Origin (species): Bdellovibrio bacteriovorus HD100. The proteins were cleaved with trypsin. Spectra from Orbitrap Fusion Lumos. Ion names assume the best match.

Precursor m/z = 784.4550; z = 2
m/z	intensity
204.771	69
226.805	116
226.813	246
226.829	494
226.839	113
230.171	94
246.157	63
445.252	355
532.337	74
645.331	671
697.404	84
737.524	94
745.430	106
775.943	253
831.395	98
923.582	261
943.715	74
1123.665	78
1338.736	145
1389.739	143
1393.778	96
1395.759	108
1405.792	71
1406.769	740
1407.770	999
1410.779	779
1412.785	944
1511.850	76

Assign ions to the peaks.
246.16 y2; 445.25 y4; 645.33 y6; 831.40 y8; 737.52 b1; 923.58 b3; 1123.67 b5; 1393.78 b8; 697.40 b8++; 775.94 precursor-NH3++

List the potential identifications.
(tmtpro)-K(tmtpro)ADAEAQAR
Estimated probability: 0.98
Could also be: n/a

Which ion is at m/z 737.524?
The peak at m/z 737.524 is the ion b1, which here means the first residue (K), charge 1+.

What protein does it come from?
Putative sporulation protein R (Bd0231, Q6MR68), residues 212 to 220.

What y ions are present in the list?
y2, y4, y6 and y8.